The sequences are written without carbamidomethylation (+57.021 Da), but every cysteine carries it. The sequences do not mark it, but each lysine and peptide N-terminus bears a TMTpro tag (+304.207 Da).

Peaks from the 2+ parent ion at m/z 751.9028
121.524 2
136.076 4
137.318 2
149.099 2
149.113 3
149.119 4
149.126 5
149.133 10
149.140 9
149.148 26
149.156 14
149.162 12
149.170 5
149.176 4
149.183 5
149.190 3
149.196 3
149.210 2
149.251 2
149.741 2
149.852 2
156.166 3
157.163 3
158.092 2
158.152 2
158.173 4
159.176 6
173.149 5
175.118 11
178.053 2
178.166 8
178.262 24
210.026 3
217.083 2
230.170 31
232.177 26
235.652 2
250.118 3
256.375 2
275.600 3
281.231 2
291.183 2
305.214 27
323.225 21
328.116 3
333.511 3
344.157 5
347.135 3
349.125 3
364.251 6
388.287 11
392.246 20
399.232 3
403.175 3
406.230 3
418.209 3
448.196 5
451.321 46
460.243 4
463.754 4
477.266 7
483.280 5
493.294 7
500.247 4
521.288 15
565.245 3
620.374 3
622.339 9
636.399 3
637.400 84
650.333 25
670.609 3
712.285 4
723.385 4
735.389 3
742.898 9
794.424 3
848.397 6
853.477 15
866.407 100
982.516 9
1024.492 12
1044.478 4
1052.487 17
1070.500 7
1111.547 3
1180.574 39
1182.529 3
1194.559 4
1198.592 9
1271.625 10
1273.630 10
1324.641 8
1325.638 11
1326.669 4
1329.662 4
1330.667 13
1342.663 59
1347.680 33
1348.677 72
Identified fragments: 305.214 is whole tag; 364.251 is a1; 392.246 is b1; 451.321 is y1; 493.294 is a2; 521.288 is b2; 620.374 is y2-NH3; 622.339 is a3; 637.400 is y2; 650.333 is b3; 742.898 is prec-H2O^2; 848.397 is b5-H2O; 853.477 is y4; 866.407 is b5; 982.516 is y5; 1024.492 is a6; 1052.487 is b6
Suggested sequence: SEETDWK [confident]
Formula: C54[13C]14H105N11[15N]4O22 | Precursor mass error: +0.1 ppm | Matched intensity: 38% | Bond coverage: 5 of 6 | Source protein: Titin (Ttn, A2ASS6) | Organism: Mus musculus | Order not shown by the fragments: T4-D5

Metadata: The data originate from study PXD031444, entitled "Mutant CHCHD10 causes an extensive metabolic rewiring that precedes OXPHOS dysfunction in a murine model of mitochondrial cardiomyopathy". The sample comes from Mus musculus. The sample: material: heart. Protease used: trypsin. Peptides were fragmented with HCD and the spectra were recorded on Orbitrap Fusion Lumos.